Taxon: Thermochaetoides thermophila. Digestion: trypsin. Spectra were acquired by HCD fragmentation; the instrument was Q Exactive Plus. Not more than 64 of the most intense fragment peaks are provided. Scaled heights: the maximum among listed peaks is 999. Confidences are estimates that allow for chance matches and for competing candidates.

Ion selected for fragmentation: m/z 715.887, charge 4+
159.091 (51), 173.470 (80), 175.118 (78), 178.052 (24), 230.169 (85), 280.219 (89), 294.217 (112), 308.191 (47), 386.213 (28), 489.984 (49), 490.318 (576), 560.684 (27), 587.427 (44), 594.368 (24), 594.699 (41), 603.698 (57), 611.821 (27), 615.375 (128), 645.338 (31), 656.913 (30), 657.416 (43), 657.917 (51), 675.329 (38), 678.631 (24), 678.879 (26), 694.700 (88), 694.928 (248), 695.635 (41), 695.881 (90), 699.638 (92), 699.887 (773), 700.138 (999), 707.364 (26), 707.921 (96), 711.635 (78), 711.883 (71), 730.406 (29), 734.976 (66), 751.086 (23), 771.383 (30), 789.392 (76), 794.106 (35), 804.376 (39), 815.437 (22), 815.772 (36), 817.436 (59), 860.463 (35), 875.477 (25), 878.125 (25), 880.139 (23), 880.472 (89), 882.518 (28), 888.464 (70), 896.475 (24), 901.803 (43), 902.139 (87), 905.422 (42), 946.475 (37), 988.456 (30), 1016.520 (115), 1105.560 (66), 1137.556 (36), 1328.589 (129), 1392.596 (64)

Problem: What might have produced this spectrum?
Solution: (tmt)-K(tmt)PAGALK(tmt)DPNEM(ox)TEEELER
Estimated confidence: very strong, 99%

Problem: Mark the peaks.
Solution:
175.118  y1
230.169  cleaved tag
294.217  b1²⁺
490.318  b8³⁺
560.684  b10³⁺
587.427  b1
603.698  b11³⁺
657.416  int ALK(tmt)D
675.329  y5
699.887  precursor-CH4SO⁴⁺
700.138  precursor-CH4SO⁴⁺ 13C
711.635  precursor-NH3⁴⁺
711.883  precursor-NH3⁴⁺ 13C
734.976  b8²⁺
804.376  y6
815.437  b16³⁺
815.772  b16³⁺ 13C
905.422  y7
988.456  y8-CH4SO
1105.560  y18-CH4SO²⁺
1137.556  y18²⁺
1328.589  y11-CH4SO
1392.596  y11

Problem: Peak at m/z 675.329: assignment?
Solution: The annotation at m/z 675.329 is y5, which stands for the last 5 residues (EELER), charge 1+.